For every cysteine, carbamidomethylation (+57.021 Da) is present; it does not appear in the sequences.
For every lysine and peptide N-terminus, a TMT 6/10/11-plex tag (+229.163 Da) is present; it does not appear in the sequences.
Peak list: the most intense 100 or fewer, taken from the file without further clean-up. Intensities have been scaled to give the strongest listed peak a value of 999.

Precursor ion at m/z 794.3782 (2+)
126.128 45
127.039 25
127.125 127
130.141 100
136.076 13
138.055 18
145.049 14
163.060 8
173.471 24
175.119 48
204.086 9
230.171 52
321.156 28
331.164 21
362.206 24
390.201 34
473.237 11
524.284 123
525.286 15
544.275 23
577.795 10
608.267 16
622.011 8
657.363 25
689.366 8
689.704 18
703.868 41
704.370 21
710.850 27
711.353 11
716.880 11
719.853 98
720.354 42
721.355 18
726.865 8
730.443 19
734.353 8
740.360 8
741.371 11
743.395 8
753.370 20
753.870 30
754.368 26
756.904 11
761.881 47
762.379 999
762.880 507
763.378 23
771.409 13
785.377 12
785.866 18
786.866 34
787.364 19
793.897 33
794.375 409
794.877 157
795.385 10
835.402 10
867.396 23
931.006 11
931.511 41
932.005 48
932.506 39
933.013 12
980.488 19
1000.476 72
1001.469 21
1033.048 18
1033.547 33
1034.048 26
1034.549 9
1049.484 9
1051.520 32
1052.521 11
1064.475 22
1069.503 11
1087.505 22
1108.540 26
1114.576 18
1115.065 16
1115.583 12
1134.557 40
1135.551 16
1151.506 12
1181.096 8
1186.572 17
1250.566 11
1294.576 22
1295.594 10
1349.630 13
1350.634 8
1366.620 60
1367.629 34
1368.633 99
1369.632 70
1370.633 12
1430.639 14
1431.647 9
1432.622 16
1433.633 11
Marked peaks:
175.119 y1
524.284 y4
867.396 y7
980.488 y8
1051.520 y9
390.201 b1
608.267 b3
835.402 b5
1064.475 b7
1151.506 b8
1250.566 b9
321.156 y2-NH3
1134.557 y10-CH4SO
473.237 b2-CH4SO
544.275 b3-CH4SO
657.363 b4-CH4SO
771.409 b5-CH4SO
1000.476 b7-CH4SO
1087.505 b8-CH4SO
1186.572 b9-CH4SO
1349.630 b10-CH4SO
362.206 a1
762.379 precursor-CH4SO++
785.377 precursor-H2O++
785.866 precursor-NH3++
794.375 precursor++
136.076 imm Y
230.171 cleaved tag
126.128 reporter
127.125 reporter
130.141 reporter
525.286 y4 13C
762.880 precursor-CH4SO++ 13C
763.378 precursor-CH4SO++ 13C2
794.877 precursor++ 13C
795.385 precursor++ 13C2
1052.521 y9 13C
1135.551 y10-CH4SO 13C
1350.634 b10-CH4SO 13C
ID: CM[+15.9949]AINNDSVYR
Probability correct: 99%
Calculated monoisotopic mass: 1586.7384 Da | Error: +2.2 ppm | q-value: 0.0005 | Stretches of unproven order: N6-D7

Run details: Organism of origin: Chlamydomonas reinhardtii. Experimental condition: material: extracellular vesicles from culture medium. For digestion, trypsin was used. Precursors were fragmented using HCD; instrument: Orbitrap Fusion.